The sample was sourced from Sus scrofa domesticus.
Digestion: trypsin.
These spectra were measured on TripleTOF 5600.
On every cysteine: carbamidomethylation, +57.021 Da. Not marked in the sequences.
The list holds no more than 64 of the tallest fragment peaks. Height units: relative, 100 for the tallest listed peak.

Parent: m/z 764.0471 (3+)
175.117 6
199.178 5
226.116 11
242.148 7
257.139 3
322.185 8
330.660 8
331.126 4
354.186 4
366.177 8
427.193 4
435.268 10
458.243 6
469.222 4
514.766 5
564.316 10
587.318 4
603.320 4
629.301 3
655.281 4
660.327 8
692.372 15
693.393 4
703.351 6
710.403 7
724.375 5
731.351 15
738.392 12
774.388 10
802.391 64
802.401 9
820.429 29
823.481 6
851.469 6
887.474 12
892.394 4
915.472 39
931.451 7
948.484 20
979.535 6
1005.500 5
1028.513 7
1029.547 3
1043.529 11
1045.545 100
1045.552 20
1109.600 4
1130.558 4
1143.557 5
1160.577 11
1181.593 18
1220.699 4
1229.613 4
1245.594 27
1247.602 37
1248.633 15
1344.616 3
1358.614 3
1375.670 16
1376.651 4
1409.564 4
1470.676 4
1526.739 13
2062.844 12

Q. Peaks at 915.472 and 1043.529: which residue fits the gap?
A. The gap comes to 128.057. The residue that fits is glutamine (Q), residue mass 128.059.

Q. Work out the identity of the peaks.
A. 1045.545 [y8] | 802.391 [b7] | 915.472 [b8] | 1247.602 [y10] | 820.429 [y6] | 1245.594 [b11] | 948.484 [y7] | 1181.593 [b11-CH4SO] | 1375.670 [y11] | 692.372 [y5] | 731.351 [b6] | 738.392 [b7-CH4SO] | 887.474 [a8] | 1043.529 [b9] | 1160.577 [y9] | 226.116 [int(PQ)] | 774.388 [a7] | 564.316 [y4] | 435.268 [y3] | 330.660 [b5²⁺] | 366.177 [b6²⁺] | 322.185 [y2] | 1028.513 [y8-NH3] | 931.451 [y7-NH3] | 242.148 [int(LQ)] | 703.351 [a6] | 458.243 [b8²⁺] | 851.469 [b8-CH4SO] | 175.117 [y1] | 979.535 [b9-CH4SO] | 514.766 [y8-NH3²⁺] | 1143.557 [y9-NH3] | 1130.558 [b10] | 331.126 [int(QSD)] | 1229.613 [y10-H2O] | 1470.676 [b13] | 1358.614 [y11-NH3] | 257.139 [b4²⁺]

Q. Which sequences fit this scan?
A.
#1 IRENM[+15.9949]AALQSDPQQQELFR (0.99)

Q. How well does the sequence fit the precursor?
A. Against the calculated m/z of 764.0463, the error is +1.0 ppm.